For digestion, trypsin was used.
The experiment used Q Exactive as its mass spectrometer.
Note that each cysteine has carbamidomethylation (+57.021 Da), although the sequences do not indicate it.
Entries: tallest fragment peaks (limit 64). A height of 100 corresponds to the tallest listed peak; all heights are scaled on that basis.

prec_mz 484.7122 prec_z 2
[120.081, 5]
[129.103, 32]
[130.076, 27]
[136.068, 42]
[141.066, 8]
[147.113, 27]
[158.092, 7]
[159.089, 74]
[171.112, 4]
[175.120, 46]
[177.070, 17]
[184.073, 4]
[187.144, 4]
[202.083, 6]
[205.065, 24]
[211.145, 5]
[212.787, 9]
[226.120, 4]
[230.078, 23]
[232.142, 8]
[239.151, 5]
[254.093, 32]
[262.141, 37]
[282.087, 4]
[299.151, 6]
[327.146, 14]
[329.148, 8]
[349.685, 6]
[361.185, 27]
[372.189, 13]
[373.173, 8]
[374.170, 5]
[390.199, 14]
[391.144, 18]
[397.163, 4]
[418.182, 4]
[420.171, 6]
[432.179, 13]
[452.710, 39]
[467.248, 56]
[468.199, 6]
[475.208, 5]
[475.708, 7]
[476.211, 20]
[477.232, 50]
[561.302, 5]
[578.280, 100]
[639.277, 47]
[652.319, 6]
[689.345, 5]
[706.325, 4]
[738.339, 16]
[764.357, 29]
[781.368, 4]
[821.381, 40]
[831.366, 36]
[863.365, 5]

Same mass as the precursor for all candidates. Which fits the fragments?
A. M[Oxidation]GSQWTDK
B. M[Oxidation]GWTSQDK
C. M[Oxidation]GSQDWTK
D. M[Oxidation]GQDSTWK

Answer: B
Series b and y, matched ions: 5 for A, 9 for B, 4 for C and 4 for D.

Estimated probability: 0.99
Interpreted peaks: y1-H2O+ at 129.10; b2-CH4SO+ at 141.07; y1+ at 147.11; a2+ at 177.07; b2+ at 205.07; y2+ at 262.14; b3-CH4SO+ at 327.15; y3-H2O+ at 372.19; y3-NH3+ at 373.17; y6-NH3++ at 374.17; y3+ at 390.20; b3+ at 391.14; parent-CH4SO++ at 452.71; parent-H2O++ at 475.71; y4+ at 477.23; y5+ at 578.28; y6+ at 764.36; y7+ at 821.38
Likely also present: NDVYDEGR [z=2] - y1+ at 175.12; b2+ at 230.08; y2+ at 232.14; b3+ at 329.15; y3+ at 361.19; y4+ at 476.21; y5+ at 639.28; y6+ at 738.34